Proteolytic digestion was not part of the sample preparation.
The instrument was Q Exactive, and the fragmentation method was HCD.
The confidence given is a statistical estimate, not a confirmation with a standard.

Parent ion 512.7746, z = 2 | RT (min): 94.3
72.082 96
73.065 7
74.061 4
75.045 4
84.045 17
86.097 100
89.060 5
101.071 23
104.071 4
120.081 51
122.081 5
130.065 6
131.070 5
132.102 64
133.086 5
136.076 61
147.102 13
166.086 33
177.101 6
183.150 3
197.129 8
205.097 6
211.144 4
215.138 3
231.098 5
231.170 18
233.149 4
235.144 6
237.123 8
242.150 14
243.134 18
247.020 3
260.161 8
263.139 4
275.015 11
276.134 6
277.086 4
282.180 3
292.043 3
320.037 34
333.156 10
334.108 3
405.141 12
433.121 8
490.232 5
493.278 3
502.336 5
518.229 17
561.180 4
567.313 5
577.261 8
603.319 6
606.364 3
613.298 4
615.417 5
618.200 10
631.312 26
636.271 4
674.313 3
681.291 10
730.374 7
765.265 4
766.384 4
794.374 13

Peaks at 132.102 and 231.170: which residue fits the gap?
With a residue mass of 99.068, valine (V) matches the gap of 99.068.

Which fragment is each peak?
132.10 = y1 +I, 231.17 = y2 +V, 277.09 = b2 +M(+15.99)E, 334.11 = b3 +G, 405.14 = b4 +A, 518.23 = b5 +I, 631.31 = b6 +I, 794.37 = b7 +Y, 567.31 = b6-CH4SO, 613.30 = b6-H2O, 730.37 = b7-CH4SO, 490.23 = a5, 603.32 = a6, 766.38 = a7, 235.14 = int YV-CO, 242.15 = int GAI, 263.14 = int YV, 72.08 = immonium V, 84.05 = immonium E-H2O, 86.10 = immonium L/I, 136.08 = immonium Y

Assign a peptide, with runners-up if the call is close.
M(+15.99)EGAIIYVI, 0.99